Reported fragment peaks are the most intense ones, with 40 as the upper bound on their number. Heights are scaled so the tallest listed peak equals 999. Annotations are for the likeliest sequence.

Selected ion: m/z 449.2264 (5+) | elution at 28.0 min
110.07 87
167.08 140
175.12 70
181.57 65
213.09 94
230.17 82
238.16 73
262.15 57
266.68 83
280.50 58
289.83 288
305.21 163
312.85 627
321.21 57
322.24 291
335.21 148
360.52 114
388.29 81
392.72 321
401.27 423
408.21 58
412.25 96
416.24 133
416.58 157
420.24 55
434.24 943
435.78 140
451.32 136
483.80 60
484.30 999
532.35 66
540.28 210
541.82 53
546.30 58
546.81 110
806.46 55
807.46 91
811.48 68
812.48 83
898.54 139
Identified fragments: 451.32 -> y(1) | 401.27 -> y(4)(2+) | 532.35 -> b(2) | 266.68 -> b(2)(2+) | 335.21 -> b(3)(2+) | 392.72 -> b(4)(2+) | 262.15 -> b(4)(3+) | 435.78 -> y(5)-98(2+) | 484.30 -> y(6)-98(2+) | 541.82 -> y(7)-98(2+) | 434.24 -> b(5)-98(2+) | 540.28 -> b(7)-98(2+) | 213.09 -> internal PD | 110.07 -> imm. H | 305.21 -> tag ion
Candidate sequences: {"[TMTpro]-ARHDT[Phospho]PDPS[Phospho]PPRK[TMTpro]": "confident, 99%"}
Modified residues: a TMTpro tag on the N-terminus, phosphorylation on T5, phosphorylation on S9 and a TMTpro tag on K13; Formula: C78[13C]14H152N24[15N]4O32P2; Explained intensity: 56%; Cleavages seen: 5 of 12; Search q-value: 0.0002; Organism: Mus musculus; Precursor neutral mass: 2241.096 Da

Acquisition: Sample species: Mus musculus. Sample conditions: material: bone marrow-derived macrophages. Digestion protease: trypsin. Spectra were recorded on Orbitrap Eclipse using HCD fragmentation.